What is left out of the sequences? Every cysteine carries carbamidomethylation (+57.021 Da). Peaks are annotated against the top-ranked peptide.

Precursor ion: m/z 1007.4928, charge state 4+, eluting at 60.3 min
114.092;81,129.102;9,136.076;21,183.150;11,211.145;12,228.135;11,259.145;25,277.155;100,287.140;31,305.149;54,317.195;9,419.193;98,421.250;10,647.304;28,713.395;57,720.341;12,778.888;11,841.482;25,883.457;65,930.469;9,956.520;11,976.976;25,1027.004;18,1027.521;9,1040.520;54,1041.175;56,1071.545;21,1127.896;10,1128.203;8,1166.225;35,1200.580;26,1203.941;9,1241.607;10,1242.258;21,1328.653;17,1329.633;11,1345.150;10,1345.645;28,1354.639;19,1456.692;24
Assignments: 277.155 = a2; 419.193 = b3; 114.092 = a1; 883.457 = y16^2; 713.395 = y7; 305.149 = b2; 1040.520 = y29^3; 287.140 = b2-18; 647.304 = b5; 1345.645 = y25^2 iso1; 1200.580 = y11; 841.482 = y8; 1456.692 = y13; 136.076 = immonium Y; 1071.545 = y10; 1027.004 = y19^2; 1328.653 = y12; 211.145 = int PL; 720.341 = y13-17^2; 183.150 = int PL-28; 228.135 = int NL; 956.520 = y9; 421.250 = y8^2; 1241.607 = y34^3; 1345.150 = y25^2; 317.195 = y3
First choice: [Acetyl]-VYNLDFNPPHVHGIDDVTGEPLVQQEDDKPEAVAAR [40%]

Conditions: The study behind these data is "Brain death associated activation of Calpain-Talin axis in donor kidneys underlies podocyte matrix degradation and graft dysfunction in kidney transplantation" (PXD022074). Biological source: Homo sapiens. Recorded for this sample: run type: fraction series; material: kidney cortex biopsy, pooled; fraction: gel slice 19. The peptides come from proteins digested with trypsin. Spectrometer: Q Exactive HF.